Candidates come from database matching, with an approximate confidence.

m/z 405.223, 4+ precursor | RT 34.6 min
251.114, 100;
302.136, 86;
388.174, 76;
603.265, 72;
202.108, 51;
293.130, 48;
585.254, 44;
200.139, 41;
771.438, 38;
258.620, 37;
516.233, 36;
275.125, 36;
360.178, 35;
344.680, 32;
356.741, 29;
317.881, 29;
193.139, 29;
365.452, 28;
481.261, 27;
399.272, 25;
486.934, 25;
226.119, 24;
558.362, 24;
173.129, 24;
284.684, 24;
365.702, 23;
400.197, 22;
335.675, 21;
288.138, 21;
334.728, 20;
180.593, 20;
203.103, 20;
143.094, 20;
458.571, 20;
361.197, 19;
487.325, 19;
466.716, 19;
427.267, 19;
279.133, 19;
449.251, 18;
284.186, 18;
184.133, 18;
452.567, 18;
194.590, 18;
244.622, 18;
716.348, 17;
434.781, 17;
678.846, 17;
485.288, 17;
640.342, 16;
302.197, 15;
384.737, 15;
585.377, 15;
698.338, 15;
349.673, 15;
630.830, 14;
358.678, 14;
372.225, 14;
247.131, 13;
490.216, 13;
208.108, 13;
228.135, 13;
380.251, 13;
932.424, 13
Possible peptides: {"(ac)-AHHQSLTDKAKNLL": 0.99}
Monoisotopic mass: 1616.8635 Da
Bonds covered: 9 of 13
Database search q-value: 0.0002
Peak assignments: 194.590 (b3++), 200.139 (internal KA), 228.135 (internal NL), 247.131 (internal HH-CO), 251.114 (b2+), 258.620 (b4++), 275.125 (internal HH), 293.130 (b5-H2O++), 302.136 (b5++), 349.673 (b6-H2O++), 358.678 (b6++), 360.178 (a3+), 388.174 (b3+), 400.197 (b7-H2O++), 427.267 (internal AKNL), 458.571 (b12+++), 466.716 (b8++), 487.325 (y4+), 490.216 (internal HHQS), 516.233 (b4+), 558.362 (y5+), 585.254 (b5-H2O+), 603.265 (b5+), 698.338 (b6-H2O+), 716.348 (b6+), 932.424 (b8+)

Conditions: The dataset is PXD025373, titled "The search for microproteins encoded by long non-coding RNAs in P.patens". The sample comes from Physcomitrium patens. The sample: material: gametophore; extract: endogenous peptides. Digestion enzyme: none used. The fragmentation method was HCD, and the measurements were made on Q Exactive HF.